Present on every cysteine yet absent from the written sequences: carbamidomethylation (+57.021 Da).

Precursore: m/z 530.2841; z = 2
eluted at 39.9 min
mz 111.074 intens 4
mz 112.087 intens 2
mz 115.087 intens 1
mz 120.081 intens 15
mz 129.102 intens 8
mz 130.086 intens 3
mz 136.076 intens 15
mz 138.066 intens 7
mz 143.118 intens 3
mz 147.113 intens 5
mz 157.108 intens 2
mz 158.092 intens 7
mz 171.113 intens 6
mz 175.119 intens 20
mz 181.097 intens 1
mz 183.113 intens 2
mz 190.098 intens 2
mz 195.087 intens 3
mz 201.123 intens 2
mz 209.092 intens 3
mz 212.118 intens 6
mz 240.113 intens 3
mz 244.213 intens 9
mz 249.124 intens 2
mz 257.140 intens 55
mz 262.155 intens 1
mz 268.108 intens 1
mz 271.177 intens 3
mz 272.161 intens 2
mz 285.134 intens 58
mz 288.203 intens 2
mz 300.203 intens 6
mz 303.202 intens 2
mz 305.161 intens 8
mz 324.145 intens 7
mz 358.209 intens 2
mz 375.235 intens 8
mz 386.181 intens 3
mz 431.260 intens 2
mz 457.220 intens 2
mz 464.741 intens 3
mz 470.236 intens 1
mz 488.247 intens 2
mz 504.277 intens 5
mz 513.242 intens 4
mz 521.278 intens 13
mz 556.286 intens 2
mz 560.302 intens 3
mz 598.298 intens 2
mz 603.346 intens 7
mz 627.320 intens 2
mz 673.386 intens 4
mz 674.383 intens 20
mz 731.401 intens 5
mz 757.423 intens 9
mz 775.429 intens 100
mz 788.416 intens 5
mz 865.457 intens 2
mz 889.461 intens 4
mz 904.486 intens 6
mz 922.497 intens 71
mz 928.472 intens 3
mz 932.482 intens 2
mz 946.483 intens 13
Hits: {"HFTAVESLR": 0.99}
Chemical formula: C47H74N14O14; Matched intensity: 74%; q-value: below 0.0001; Species: Entamoeba histolytica; Measured neutral mass: 1058.554 Da; Order not fixed by the main ion series: none
Identified fragments: 112.087 -> imm R-NH3, 120.081 -> imm F, 143.118 -> int(AV-CO), 157.108 -> y1-H2O, 158.092 -> y1-NH3, 171.113 -> int(AV), 175.119 -> y1, 183.113 -> int(SL-H2O), 201.123 -> int(SL), 249.124 -> int(FT), 257.140 -> a2, 271.177 -> y2-NH3, 272.161 -> int(TAV), 285.134 -> b2, 288.203 -> y2, 358.209 -> y3-NH3, 375.235 -> y3, 386.181 -> b3, 457.220 -> b4, 504.277 -> y4, 521.278 -> precursor-H2O++, 556.286 -> b5, 603.346 -> y5, 674.383 -> y6, 757.423 -> y7-H2O, 775.429 -> y7, 904.486 -> y8-H2O, 922.497 -> y8

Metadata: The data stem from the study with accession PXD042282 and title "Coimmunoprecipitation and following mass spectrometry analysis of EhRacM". Organism: Entamoeba histolytica HM-1:IMSS. Sample details: strain: HM-1:IMSS; material: trophozoites; genotype: empty vector (pEhEx-HA mock); treatment: DSP crosslinking; medium: BIS medium; extract: anti-HA co-immunoprecipitation eluate. Enzyme used for proteolysis: trypsin. Instrument = Orbitrap Fusion Lumos.